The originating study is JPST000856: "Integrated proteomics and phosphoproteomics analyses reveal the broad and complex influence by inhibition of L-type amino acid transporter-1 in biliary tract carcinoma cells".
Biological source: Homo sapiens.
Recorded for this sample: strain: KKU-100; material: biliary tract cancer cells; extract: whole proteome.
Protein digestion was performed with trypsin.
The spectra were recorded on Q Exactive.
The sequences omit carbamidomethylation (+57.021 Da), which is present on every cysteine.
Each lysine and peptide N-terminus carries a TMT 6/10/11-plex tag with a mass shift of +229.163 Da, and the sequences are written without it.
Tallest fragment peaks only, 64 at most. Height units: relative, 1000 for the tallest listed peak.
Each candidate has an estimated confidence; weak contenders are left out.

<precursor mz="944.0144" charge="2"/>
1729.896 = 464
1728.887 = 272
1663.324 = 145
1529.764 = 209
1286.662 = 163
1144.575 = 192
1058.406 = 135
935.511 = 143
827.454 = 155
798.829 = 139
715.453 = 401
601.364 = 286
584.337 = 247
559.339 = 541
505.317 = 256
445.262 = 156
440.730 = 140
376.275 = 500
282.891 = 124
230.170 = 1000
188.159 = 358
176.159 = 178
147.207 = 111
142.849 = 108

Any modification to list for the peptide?
No, none to report.

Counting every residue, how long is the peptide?
The peptide has 12 residues.

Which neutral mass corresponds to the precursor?
Taking the proton mass 1.00728 off the m/z and then multiplying by 2 gives 1886.014 Da.

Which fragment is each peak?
{"y1 +K": 376.275, "y2 +E": 505.317, "y4 +PL": 715.453, "y9": 1286.662, "b2 +SQ": 445.262, "b3 +R": 601.364, "b5 +PE": 827.454, "b3-NH3": 584.337, "precursor-NH3++": 935.511, "whole tag": 230.170}

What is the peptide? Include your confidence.
SQRPEESEPLEK
Probability: 99%